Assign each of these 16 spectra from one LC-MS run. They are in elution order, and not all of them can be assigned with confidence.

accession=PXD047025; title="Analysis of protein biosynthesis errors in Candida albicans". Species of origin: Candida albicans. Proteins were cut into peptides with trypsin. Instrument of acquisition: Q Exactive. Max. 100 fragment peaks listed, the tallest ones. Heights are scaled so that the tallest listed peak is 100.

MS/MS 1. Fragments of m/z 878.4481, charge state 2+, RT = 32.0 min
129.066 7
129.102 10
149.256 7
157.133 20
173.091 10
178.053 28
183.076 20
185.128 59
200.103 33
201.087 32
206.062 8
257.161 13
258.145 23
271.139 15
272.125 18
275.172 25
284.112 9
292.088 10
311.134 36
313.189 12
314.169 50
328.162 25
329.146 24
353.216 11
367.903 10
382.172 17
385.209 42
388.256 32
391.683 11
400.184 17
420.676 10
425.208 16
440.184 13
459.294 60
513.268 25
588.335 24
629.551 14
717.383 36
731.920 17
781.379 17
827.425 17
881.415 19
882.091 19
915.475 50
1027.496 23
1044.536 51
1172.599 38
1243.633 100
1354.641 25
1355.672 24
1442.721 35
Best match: IAEAQAQQ(deam)AQQEALQK (65%) / IAEAQAQQAQQ(deam)EALQK (30%)
Localization is not certain.
Protein: Nascent polypeptide-associated complex subunit alpha (EGD2, Q5ANP2) | Observed mass: 1754.882 Da
Peak annotations (top candidate): 275.172 [y2]; 388.256 [y3]; 459.294 [y4]; 588.335 [y5]; 1044.536 [y9]; 1172.599 [y10]; 1243.633 [y11]; 1442.721 [y13]; 185.128 [b2]; 314.169 [b3]; 385.209 [b4]; 513.268 [b5]; 129.102 [y1-18]; 257.161 [y2-18]; 258.145 [y2-17]; 827.425 [y7-17]; 1027.496 [y9-17]; 1354.641 [y12-17]; 157.133 [a2]; 173.091 [AE-28 internal]; 183.076 [AE-18 internal]; 200.103 [AQ internal]; 201.087 [AE internal]; 271.139 [AQA internal]; 272.125 [AEA internal]; 311.134 [EAQ-18 internal]; 313.189 [ALQ internal]; 328.162 [QAQ internal]; 329.146 [EAQ internal]; 400.184 [AEAQ internal]

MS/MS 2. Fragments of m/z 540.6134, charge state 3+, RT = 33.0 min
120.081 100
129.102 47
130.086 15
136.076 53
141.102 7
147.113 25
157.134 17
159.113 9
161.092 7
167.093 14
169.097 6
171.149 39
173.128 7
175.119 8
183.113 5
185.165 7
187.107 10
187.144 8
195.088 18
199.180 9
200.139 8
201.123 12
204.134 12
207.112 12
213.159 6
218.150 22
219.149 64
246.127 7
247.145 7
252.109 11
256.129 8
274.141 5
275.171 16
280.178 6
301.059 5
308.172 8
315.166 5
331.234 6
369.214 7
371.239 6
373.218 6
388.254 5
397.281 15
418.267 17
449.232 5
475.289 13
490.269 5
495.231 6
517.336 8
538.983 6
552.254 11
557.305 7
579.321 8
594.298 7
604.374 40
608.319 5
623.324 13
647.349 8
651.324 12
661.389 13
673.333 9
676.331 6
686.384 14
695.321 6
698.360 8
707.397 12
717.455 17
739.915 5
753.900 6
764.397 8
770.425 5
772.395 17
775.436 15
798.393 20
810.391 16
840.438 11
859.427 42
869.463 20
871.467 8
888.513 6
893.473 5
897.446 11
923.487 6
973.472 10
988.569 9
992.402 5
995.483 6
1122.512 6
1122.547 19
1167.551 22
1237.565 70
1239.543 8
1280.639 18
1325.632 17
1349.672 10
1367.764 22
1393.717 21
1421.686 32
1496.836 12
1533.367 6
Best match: VVAIDGGDE(cam)KGEFVK (65%) / other (35%)
Observed mass: 1618.818 Da
Peak annotations: 147.113 [y1]; 579.321 [y5]; 707.397 [y6]; 893.473 [y7]; 1122.547 [y10]; 1237.565 [y11]; 1421.686 [y13]; 129.102 [y1-18]; 130.086 [y1-17]; 171.149 [a2]; 315.166 [KGE internal]; 120.081 [imm(F)]

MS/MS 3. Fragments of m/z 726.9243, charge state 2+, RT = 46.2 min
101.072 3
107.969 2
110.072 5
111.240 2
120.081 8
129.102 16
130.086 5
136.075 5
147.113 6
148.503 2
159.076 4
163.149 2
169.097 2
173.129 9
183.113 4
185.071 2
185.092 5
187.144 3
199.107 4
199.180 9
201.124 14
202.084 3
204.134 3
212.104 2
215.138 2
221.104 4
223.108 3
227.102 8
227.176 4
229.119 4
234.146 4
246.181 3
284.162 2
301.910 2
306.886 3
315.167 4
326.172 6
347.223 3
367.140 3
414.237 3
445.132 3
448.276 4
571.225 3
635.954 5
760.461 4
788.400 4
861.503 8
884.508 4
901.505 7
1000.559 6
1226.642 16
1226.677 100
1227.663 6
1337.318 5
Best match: LIPEVIGREIE(cam)K (30%) / other (70%)
Observed mass: 1451.834 Da
Peak annotations: 147.113 [y1]; 901.505 [y7]; 1226.677 [y10]; 227.176 [b2]; 129.102 [y1-18]; 130.086 [y1-17]; 315.167 [y2-18]; 199.180 [a2]; 199.107 [PE-28 internal]; 201.124 [EV-28 internal]; 227.102 [PE internal]; 229.119 [EV internal]; 326.172 [PEV internal]

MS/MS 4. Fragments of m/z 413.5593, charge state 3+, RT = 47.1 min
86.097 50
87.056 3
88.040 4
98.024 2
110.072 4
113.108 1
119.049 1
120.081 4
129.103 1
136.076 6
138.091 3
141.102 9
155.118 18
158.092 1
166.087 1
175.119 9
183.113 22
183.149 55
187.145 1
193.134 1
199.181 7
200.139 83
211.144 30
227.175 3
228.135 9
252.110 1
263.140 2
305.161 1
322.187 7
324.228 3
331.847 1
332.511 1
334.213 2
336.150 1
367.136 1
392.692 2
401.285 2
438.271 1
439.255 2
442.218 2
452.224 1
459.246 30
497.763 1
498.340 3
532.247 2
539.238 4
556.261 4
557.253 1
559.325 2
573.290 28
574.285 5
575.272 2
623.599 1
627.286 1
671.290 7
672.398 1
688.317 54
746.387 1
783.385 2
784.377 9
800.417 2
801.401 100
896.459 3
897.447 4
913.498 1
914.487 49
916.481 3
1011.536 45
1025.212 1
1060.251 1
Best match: NLPLLN(deam)NHFR (98%)
Backbone bonds with an ion: 8 of 9 | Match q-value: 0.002 | Protein: Large ribosomal subunit protein eL13 (RPL13, O59931) | Observed mass: 1237.656 Da | Order taken from the database: N1-L2
Peak annotations: 175.119 [y1]; 322.187 [y2]; 459.246 [y3]; 573.290 [y4]; 688.317 [y5]; 801.401 [y6]; 914.487 [y7]; 1011.536 [y8]; 228.135 [b2]; 438.271 [b4]; 158.092 [y1-17]; 305.161 [y2-17]; 442.218 [y3-17]; 556.261 [y4-17]; 671.290 [y5-17]; 336.150 [y5-17^2]; 784.377 [y6-17]; 392.692 [y6-17^2]; 497.763 [y8-17^2]; 87.056 [a1]; 200.139 [a2]; 183.149 [LP-28 internal]; 199.181 [LL-28 internal]; 211.144 [LP internal]; 227.175 [LL internal]; 252.110 [NH internal]; 324.228 [LPL internal]; 367.136 [N(deam)NH internal]; 439.255 [PLLN(deam) internal]; 86.097 [imm(L/I)]; 110.072 [imm(H)]; 120.081 [imm(F)]

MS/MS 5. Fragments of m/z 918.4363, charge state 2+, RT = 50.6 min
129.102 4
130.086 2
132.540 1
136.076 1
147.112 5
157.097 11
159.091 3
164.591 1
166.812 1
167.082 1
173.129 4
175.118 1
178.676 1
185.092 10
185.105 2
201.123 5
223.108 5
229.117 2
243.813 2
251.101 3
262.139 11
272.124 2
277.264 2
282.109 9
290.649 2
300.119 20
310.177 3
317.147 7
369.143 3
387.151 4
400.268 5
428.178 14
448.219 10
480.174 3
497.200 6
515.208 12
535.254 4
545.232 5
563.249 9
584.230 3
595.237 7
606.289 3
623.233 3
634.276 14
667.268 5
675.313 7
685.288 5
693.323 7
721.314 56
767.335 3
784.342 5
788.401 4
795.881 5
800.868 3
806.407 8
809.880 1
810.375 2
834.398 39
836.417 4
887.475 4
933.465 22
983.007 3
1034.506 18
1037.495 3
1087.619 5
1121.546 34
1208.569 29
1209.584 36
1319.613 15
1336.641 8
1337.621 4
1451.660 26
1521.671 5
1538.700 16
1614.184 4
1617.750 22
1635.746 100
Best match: ISPSDQSSTVISAS(fo)WDK (60%) / ISPSDQSSTVIS(fo)ASWDK (25%)
Localization is not certain.
Protein: Small ribosomal subunit protein RACK1 (ASC1, P83774) | Observed mass: 1834.858 Da
Peak annotations (top candidate): 147.112 [y1]; 262.139 [y2]; 448.219 [y3]; 563.249 [y4]; 634.276 [y5]; 721.314 [y6]; 834.398 [y7]; 933.465 [y8]; 1034.506 [y9]; 1121.546 [y10]; 1208.569 [y11]; 1336.641 [y12]; 1451.660 [y13]; 1538.700 [y14]; 1635.746 [y15]; 201.123 [b2]; 129.102 [y1-18]; 130.086 [y1-17]; 545.232 [y4-18]; 1319.613 [y12-17]; 1521.671 [y14-17]; 1617.750 [y15-18]; 784.342 [b8-18]; 173.129 [a2]; 157.097 [SP-28 internal]; 167.082 [SP-18 internal]; 185.092 [SP internal]; 272.124 [SPS internal]; 282.109 [PSD-18 internal]; 300.119 [PSD internal]; 387.151 [SPSD internal]; 428.178 [PSDQ internal]; 515.208 [PSDQS internal]; 159.091 [imm(W)]

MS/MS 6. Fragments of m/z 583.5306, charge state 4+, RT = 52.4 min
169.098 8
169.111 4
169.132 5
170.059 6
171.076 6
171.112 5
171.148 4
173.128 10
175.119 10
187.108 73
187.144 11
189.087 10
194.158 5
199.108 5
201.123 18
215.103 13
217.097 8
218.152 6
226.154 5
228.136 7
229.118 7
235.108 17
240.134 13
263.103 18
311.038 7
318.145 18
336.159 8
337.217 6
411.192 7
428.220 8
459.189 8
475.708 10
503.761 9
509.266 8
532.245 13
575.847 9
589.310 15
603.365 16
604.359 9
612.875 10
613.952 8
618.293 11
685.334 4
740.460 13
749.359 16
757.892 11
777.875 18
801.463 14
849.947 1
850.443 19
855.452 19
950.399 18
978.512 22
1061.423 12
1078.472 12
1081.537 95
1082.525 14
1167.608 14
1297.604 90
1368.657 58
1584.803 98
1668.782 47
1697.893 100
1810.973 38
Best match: DVSTFLNWASEPEHDD(cam)RKK (40%) / DVSTFLNWASEPEHDDRK(cam)K (20%) / other (40%)
Localization is not certain.
Observed mass: 2330.093 Da
Peak annotations (top candidate): 603.365 [y4]; 240.134 [y5^3]; 855.452 [y6]; 428.220 [y6^2]; 1081.537 [y8]; 1297.604 [y10]; 1368.657 [y11]; 777.875 [y12^2]; 1668.782 [y13]; 215.103 [b2]; 532.245 [b5-18]; 187.108 [a2]; 318.145 [STF-18 internal]; 336.159 [STF internal]

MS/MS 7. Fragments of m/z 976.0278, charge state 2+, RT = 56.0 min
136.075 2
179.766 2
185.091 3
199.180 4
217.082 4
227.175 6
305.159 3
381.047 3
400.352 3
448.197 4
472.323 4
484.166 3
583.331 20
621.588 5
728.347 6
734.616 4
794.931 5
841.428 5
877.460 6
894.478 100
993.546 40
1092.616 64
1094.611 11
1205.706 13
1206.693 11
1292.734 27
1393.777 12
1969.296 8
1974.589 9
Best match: LLDTDTSIVVPVDTH(cam)IR (70%) / other (30%)
Observed mass: 1950.041 Da
Peak annotations: 583.331 [y4]; 894.478 [y7]; 993.546 [y8]; 1092.616 [y9]; 1205.706 [y10]; 1292.734 [y11]; 1393.777 [y12]; 227.175 [b2]; 877.460 [y7-17]; 728.347 [b7-18]; 841.428 [b8-18]; 199.180 [a2]; 217.082 [DT internal]

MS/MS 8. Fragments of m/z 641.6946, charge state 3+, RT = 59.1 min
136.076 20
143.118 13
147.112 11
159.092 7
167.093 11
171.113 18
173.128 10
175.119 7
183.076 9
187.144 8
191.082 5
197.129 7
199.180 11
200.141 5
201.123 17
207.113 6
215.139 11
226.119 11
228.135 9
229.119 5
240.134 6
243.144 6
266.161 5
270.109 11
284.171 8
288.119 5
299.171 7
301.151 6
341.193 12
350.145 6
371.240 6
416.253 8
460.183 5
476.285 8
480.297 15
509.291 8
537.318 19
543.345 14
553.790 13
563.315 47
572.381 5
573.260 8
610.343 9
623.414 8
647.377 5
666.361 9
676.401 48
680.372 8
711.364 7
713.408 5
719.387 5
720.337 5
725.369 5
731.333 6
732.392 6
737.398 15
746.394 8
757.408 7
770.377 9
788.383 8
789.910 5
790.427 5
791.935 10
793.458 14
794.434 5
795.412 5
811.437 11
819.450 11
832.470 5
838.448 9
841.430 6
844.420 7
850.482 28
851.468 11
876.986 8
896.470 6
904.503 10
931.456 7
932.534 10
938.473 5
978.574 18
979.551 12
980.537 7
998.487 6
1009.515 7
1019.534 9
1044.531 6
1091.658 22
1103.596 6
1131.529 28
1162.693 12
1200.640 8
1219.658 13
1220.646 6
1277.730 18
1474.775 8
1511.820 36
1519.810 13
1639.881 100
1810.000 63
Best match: LGLGASFDALKLAEPVH(cam)K (40%) / LGLGASFDALKLAE(cam)PVHK (30%) / other (30%)
Localization is not certain.
Observed mass: 1922.062 Da
Peak annotations (top candidate): 147.112 [y1]; 341.193 [y2]; 537.318 [y4]; 666.361 [y5]; 737.398 [y6]; 850.482 [y7]; 978.574 [y8]; 1091.658 [y9]; 1162.693 [y10]; 1277.730 [y11]; 1511.820 [y13]; 1639.881 [y15]; 876.986 [y16^2]; 1810.000 [y17]; 171.113 [b2]; 791.935 [b16^2]; 719.387 [y6-18]; 832.470 [y7-18]; 811.437 [y15-18^2]; 143.118 [a2]; 228.135 [GLG internal]; 299.171 [GLGA internal]

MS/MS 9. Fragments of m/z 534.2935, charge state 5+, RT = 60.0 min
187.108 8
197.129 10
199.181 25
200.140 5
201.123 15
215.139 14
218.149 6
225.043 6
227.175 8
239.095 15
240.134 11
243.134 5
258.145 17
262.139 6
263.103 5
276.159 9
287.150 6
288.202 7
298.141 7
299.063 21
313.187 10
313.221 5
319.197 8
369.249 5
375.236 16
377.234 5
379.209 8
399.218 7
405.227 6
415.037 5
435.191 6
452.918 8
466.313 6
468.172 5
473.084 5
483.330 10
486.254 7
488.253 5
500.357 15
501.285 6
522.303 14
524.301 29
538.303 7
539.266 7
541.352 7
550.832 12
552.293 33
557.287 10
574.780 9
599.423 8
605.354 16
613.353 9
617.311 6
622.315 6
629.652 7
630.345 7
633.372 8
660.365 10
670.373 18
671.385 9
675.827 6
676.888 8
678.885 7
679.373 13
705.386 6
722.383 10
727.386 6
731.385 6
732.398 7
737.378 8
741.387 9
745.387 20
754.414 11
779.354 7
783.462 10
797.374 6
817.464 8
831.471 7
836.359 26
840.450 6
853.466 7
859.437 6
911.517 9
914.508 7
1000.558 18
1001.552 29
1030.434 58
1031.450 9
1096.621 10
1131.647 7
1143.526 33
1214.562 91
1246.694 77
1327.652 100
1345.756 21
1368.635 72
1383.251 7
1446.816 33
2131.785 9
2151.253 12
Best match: LLKQPKFDLGSLLALH(cam)GEGSTEEK (35%) / other (65%)
Observed mass: 2666.431 Da
Peak annotations: 276.159 [y2]; 779.354 [y7]; 836.359 [y8]; 1030.434 [y9]; 1143.526 [y10]; 1214.562 [y11]; 1327.652 [y12]; 227.175 [b2]; 483.330 [b4]; 258.145 [y2-18]; 840.450 [y16-18^2]; 605.354 [b11-18^2]; 1000.558 [b18-18^2]; 199.181 [a2]; 379.209 [ALH(cam) internal]; 488.253 [PKFD internal]; 501.285 [QPKF internal]

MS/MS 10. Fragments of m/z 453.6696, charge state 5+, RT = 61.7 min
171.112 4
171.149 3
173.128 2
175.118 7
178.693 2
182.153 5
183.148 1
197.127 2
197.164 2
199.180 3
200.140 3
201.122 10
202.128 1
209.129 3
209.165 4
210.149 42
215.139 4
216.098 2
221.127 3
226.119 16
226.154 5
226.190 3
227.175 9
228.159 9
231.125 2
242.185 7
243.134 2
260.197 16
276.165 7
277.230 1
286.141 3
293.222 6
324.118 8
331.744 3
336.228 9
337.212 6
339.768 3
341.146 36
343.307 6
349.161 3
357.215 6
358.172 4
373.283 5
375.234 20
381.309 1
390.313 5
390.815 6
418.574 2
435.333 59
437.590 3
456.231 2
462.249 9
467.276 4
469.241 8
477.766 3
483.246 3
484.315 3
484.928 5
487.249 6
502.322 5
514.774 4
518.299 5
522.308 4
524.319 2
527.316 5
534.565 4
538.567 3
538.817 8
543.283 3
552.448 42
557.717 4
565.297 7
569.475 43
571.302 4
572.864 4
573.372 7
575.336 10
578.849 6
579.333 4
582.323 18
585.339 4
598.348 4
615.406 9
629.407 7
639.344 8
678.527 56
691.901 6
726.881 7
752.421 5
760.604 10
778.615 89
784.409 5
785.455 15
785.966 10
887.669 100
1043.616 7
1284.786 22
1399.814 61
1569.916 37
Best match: LKPQDLGIDKIE(cam)NKLEILK (45%) / LKPQDLGIDKIENK(cam)LEILK (30%) / other (25%)
Localization is not certain.
Observed mass: 2263.312 Da
Peak annotations (top candidate): 260.197 [y2]; 373.283 [y3]; 502.322 [y4]; 615.406 [y5]; 1043.616 [y8]; 522.308 [y8^2]; 578.849 [y9^2]; 1284.786 [y10]; 1399.814 [y11]; 467.276 [y11^3]; 1569.916 [y13]; 785.455 [y13^2]; 242.185 [b2]; 582.323 [b5]; 752.421 [b7]; 484.315 [y4-18]; 691.901 [y11-17^2]; 565.297 [b5-17]; 286.141 [DLG internal]; 341.146 [PQD internal]; 357.215 [IDK internal]; 469.241 [KPQD internal]

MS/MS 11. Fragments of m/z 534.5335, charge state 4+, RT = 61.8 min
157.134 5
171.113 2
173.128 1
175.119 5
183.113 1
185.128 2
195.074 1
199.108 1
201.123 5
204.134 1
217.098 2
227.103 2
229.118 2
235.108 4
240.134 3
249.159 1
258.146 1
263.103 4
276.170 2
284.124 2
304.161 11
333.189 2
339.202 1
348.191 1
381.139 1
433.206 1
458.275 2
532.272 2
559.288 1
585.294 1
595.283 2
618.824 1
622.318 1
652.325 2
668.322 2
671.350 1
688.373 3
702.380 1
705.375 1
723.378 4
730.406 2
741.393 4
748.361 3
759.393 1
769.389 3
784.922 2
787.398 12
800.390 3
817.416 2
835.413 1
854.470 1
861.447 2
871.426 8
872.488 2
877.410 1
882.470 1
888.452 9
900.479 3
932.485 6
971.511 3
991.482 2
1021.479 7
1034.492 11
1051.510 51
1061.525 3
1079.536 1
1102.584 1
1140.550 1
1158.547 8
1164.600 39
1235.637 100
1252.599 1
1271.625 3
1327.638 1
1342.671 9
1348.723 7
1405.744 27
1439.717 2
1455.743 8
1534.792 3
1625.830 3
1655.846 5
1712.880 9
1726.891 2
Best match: FKLS(fo)PEGIAIYAERVEER (45%) / (fo)-FKLSPEGIAIYAERVEER (15%) / other (40%)
Localization is not certain.
Observed mass: 2134.105 Da
Peak annotations (top candidate): 175.119 [y1]; 304.161 [y2]; 433.206 [y3]; 532.272 [y4]; 688.373 [y5]; 817.416 [y6]; 888.452 [y7]; 1051.510 [y8]; 1164.600 [y9]; 1235.637 [y10]; 1348.723 [y11]; 1405.744 [y12]; 1534.792 [y13]; 276.170 [b2]; 787.398 [b7]; 900.479 [b8]; 971.511 [b9]; 671.350 [y5-17]; 800.390 [y6-17]; 871.426 [y7-17]; 1034.492 [y8-17]; 769.389 [b7-18]; 882.470 [b8-18]; 872.488 [a8]; 157.134 [IA-28 internal]; 171.113 [GI internal]; 185.128 [IA internal]; 199.108 [PE-28 internal]; 201.123 [LS(fo)-28 internal]; 227.103 [PE internal]; 229.118 [LS(fo) internal]; 235.108 [YA internal]; 284.124 [PEG internal]; 348.191 [AIY internal]

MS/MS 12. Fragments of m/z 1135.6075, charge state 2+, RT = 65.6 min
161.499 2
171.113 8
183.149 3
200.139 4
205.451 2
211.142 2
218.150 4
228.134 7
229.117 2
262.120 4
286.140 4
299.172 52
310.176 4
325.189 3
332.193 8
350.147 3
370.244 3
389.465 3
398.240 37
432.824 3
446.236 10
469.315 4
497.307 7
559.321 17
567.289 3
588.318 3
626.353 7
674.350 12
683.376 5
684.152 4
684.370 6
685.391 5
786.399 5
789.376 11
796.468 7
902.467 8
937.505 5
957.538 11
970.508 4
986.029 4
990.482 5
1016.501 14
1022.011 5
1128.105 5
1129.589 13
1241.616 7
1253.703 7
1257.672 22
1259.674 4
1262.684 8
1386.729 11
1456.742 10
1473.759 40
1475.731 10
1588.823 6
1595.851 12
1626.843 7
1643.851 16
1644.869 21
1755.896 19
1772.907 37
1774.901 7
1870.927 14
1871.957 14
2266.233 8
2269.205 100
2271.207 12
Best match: GIQVVEGLSEKLNIDDLNNAK picked at isotope +1 (99%)
Backbone bonds with an ion: 18 of 20 | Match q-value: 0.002 | Protein: Hsp70 nucleotide exchange factor FES1 (FES1, Q59NN8) | Observed mass: 2269.200 Da (M+1 peak) | Order taken from the database: G1-I2, A20-K21
Peak annotations: 218.150 [y2]; 332.193 [y3]; 446.236 [y4]; 559.321 [y5]; 674.350 [y6]; 789.376 [y7]; 902.467 [y8]; 1016.501 [y9]; 1129.589 [y10]; 1257.672 [y11]; 1386.729 [y12]; 1473.759 [y13]; 1643.851 [y15]; 1772.907 [y16]; 1871.957 [y17]; 986.029 [y18^2]; 171.113 [b2]; 299.172 [b3]; 398.240 [b4]; 497.307 [b5]; 626.353 [b6]; 683.376 [b7]; 796.468 [b8]; 1253.703 [b12]; 684.370 [b13^2]; 1595.851 [b15]; 200.139 [y2-18]; 1456.742 [y13-17]; 1626.843 [y15-17]; 1755.896 [y16-17]; 370.244 [a4]; 469.315 [a5]; 2269.205 [precursor]; 228.134 [QV internal]; 229.117 [VE internal]; 286.140 [VEG internal]

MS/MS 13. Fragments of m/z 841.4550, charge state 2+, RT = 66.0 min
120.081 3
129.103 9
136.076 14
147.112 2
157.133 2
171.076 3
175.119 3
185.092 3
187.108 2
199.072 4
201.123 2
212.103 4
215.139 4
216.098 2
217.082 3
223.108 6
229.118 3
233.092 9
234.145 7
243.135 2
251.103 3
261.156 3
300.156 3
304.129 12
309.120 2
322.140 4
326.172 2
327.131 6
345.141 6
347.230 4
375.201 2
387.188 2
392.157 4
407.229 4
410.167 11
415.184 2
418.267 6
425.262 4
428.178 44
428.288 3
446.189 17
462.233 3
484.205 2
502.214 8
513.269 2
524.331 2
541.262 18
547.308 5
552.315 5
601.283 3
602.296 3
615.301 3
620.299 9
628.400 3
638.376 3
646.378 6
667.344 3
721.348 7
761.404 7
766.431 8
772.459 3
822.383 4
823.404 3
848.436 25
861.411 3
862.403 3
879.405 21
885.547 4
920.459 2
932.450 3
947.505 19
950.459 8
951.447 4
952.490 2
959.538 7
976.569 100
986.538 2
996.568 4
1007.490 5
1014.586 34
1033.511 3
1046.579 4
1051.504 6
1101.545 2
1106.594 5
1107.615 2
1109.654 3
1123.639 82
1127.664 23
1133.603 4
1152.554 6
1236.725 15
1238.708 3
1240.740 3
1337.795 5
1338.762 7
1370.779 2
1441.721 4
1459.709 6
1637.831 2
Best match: (fo)-STQTIFPLQNVHIR (70%) / S(fo)TQTIFPLQNVHIR (10%) / ST(fo)QTIFPLQNVHIR (5%)
Localization is not certain.
Protein: Small ribosomal subunit protein eS1 (RPS1, P40910) | Observed mass: 1680.895 Da
Peak annotations (top candidate): 175.119 [y1]; 425.262 [y3]; 524.331 [y4]; 638.376 [y5]; 766.431 [y6]; 976.569 [y8]; 1123.639 [y9]; 1236.725 [y10]; 217.082 [b2]; 345.141 [b3]; 446.189 [b4]; 959.538 [y8-17]; 199.072 [b2-18]; 327.131 [b3-18]; 428.178 [b4-18]; 541.262 [b5-18]; 215.139 [TI internal]; 552.315 [PLQNV internal]; 120.081 [imm(F)]

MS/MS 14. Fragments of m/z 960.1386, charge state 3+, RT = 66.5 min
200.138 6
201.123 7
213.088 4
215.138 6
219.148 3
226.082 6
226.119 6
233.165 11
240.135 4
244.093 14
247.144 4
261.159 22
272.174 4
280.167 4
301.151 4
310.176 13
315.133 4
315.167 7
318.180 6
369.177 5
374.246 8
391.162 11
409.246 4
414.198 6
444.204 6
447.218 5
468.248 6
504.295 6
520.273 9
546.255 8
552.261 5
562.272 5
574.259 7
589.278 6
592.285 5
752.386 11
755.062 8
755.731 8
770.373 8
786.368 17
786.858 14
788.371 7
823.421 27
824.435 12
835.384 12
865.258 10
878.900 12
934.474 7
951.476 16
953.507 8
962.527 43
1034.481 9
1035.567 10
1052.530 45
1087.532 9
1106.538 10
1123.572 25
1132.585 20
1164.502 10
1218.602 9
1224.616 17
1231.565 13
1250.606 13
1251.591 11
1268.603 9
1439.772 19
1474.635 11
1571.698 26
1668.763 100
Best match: SLNEFLADKSYIDGTTATQADVT(fo)VYK (40%) / other (60%)
Observed mass: 2877.394 Da
Peak annotations: 310.176 [y2]; 409.246 [y3]; 752.386 [y6]; 823.421 [y7]; 951.476 [y8]; 1052.530 [y9]; 1123.572 [y10]; 1224.616 [y11]; 201.123 [b2]; 315.167 [b3]; 444.204 [b4]; 1268.603 [b11]; 520.273 [y4-18]; 1106.538 [y10-17]; 574.259 [b5-17]; 1087.532 [b10-18]; 1250.606 [b11-18]; 1251.591 [b11-17]; 301.151 [ATQ internal]; 315.133 [QAD internal]; 391.162 [NEF internal]; 414.198 [QADV internal]

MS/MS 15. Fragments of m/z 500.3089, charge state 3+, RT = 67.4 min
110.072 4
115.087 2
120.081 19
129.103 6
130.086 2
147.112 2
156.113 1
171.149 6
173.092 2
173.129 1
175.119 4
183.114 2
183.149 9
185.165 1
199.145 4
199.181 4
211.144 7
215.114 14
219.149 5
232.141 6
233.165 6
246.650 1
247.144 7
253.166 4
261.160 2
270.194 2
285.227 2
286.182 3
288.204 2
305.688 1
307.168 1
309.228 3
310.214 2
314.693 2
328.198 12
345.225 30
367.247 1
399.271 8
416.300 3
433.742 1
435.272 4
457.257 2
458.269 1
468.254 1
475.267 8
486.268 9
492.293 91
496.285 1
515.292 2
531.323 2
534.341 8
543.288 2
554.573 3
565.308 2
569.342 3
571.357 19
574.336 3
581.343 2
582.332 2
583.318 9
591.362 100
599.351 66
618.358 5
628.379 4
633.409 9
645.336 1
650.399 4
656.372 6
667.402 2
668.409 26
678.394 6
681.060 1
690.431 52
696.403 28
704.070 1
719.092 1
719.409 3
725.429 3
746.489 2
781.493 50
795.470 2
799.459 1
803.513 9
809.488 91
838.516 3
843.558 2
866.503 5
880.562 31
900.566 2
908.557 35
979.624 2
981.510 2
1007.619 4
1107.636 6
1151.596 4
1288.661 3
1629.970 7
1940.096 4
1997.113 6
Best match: no reliable match
Observed mass: 1497.905 Da

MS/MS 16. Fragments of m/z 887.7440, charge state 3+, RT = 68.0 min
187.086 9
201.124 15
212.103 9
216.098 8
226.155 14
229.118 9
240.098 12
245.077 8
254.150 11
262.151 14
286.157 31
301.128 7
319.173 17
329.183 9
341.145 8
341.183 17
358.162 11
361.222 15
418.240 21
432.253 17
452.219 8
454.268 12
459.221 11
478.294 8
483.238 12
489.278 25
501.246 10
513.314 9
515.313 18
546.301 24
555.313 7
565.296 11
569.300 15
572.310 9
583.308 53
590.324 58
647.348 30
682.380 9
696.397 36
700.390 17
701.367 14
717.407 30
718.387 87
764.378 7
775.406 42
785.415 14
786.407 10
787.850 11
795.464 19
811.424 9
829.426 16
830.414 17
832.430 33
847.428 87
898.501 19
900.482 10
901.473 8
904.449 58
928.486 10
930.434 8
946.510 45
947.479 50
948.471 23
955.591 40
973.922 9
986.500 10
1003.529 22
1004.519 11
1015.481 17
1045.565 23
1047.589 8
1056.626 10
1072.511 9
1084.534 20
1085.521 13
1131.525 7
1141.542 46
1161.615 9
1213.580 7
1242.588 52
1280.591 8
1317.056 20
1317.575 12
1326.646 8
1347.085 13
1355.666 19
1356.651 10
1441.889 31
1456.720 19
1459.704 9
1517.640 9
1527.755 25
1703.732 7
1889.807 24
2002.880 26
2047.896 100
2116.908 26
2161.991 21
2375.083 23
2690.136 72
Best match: VWNTIGEC(cam)M(ox)ATLT(fo)GHNDWVSAVR (20%) / VWNTIGEC(cam)M(ox)AT(fo)LTGHNDWVSAVR (15%) / other (65%)
Localization is not certain.
Observed mass: 2660.210 Da
Peak annotations (top candidate): 432.253 [y4]; 717.407 [y6]; 832.430 [y7]; 2047.896 [y18]; 1131.525 [y20^2]; 286.157 [b2]; 501.246 [b4]; 513.314 [y5-18]; 700.390 [y6-17]; 483.238 [b4-18]